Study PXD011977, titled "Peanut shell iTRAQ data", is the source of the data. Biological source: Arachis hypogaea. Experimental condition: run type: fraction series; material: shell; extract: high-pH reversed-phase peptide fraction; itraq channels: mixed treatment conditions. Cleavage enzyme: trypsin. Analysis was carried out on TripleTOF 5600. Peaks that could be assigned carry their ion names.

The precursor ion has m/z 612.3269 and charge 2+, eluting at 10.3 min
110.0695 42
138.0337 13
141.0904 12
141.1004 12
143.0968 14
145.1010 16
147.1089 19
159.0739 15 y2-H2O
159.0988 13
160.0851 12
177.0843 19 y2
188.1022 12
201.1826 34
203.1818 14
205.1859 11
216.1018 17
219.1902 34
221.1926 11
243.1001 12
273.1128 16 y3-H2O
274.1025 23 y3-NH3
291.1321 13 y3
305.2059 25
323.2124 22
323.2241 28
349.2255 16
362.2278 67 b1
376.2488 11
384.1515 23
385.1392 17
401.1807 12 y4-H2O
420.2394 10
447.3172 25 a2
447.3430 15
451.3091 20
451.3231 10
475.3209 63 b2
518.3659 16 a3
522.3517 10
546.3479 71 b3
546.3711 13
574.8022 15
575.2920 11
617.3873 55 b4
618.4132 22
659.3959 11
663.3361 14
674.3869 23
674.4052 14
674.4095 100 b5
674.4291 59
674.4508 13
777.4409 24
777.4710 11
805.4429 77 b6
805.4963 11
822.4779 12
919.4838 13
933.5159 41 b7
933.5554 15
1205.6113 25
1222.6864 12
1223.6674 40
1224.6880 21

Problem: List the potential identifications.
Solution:
1. [iTRAQ8plex]-GIAAGMQNTG (high, 99%)

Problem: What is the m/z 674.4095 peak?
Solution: For m/z 674.4095, the assignment is b5: the first 5 residues (GIAAG), charge 1+.

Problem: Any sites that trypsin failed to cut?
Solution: Count: 0.

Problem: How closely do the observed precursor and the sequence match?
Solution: A theoretical m/z of 612.3214 puts the error at +9.0 ppm.